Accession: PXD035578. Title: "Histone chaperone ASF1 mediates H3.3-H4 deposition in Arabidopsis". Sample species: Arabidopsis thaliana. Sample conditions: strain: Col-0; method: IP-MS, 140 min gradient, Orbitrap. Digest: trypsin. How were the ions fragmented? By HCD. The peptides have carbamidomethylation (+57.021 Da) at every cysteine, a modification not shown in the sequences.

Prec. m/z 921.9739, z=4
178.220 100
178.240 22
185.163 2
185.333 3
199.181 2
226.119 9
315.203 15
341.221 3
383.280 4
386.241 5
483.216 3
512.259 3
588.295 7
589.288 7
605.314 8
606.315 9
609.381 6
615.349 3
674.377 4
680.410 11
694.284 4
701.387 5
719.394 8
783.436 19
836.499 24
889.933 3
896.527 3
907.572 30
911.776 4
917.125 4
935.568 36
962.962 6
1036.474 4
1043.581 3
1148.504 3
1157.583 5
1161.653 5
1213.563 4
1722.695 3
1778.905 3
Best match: RIIPEAVGVPQQENNIMIN[+0.9840]GESHNFLPASAAAPAK
Estimated confidence: uncertain
Competing matches: RIIPEAVGVPQ[+0.9840]QENNIMINGESHNFLPASAAAPAK [outside chance]; RIIPEAVGVPQQEN[+0.9840]NIMINGESHNFLPASAAAPAK [outside chance]; RIIPEAVGVPQQENNIMINGESHN[+0.9840]FLPASAAAPAK [outside chance]
What each peak is (best match): 315.203 y3, 383.280 b3, 386.241 y4, 512.259 int. HNFL, 615.349 y7, 680.410 b6, 783.436 y9, 836.499 b8, 889.933 y18-NH3 2+, 896.527 y10, 907.572 a9, 935.568 b9, 1043.581 y11